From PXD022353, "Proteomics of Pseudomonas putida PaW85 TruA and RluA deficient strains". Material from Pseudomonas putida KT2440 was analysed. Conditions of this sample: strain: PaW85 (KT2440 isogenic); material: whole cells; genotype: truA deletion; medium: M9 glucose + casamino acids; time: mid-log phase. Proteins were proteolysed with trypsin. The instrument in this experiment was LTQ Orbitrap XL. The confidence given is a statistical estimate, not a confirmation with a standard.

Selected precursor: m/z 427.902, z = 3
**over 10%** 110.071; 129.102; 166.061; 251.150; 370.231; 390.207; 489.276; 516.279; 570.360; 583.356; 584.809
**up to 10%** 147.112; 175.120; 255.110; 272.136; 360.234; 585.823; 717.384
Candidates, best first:
- IHDAKDLEGRK	99%
Molecular formula: C54H92N18O18 | Theoretical neutral mass: 1280.6837 Da | Cleavages seen: 6 of 10 | Organism: Pseudomonas putida | Precursor neutral mass: 1280.684 Da | Order taken from the database: D3-K5, D6-L7, G9-R10
Peaks accounted for: y1-H2O at 129.102; y10^3 at 390.207; y9^2 at 516.279; y10^2 at 584.809; H immonium at 110.071; y4 at 489.276; b2 at 251.150; y3 at 360.234; y6 at 717.384; y1 at 147.112